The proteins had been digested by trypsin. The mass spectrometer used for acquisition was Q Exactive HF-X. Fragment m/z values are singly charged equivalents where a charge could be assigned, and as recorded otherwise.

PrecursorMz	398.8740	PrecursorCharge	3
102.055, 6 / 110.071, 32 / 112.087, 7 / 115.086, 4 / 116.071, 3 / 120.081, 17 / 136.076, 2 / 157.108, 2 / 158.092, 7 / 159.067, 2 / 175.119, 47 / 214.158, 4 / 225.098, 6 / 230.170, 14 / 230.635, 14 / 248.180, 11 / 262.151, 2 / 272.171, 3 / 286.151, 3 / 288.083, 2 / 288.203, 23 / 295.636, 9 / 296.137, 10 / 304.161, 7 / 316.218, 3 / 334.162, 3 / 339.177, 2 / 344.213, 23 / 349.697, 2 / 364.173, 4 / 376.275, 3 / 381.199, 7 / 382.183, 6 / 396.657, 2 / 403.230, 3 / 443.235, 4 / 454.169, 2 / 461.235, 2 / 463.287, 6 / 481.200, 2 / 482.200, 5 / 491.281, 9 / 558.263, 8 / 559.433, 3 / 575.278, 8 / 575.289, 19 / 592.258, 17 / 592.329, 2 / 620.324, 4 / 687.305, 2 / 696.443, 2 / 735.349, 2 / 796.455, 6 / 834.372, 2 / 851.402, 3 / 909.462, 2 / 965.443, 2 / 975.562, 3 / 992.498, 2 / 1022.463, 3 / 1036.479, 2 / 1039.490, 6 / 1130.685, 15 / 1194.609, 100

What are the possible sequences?
* [TMT6plex]-NFEDRER	0.99

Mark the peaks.
immonium E: 102.055
immonium R-NH3: 112.087
immonium F: 120.081
y1-H2O: 157.108
y1-NH3: 158.092
y1: 175.119
cleaved tag: 230.170
y3 2+: 230.635
y2-H2O: 286.151
y2: 304.161
a1: 316.218
b1: 344.213
y3-NH3: 443.235
a2: 463.287
b2: 491.281
y4-NH3: 558.263
y4: 575.289
a3: 592.329
b3: 620.324
y5-NH3: 687.305
b4: 735.349
y6-NH3: 834.372
y6: 851.402
p: 1194.609

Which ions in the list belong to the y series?
y1, y2, y3, y4 and y6.

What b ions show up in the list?
b1, b2, b3 and b4.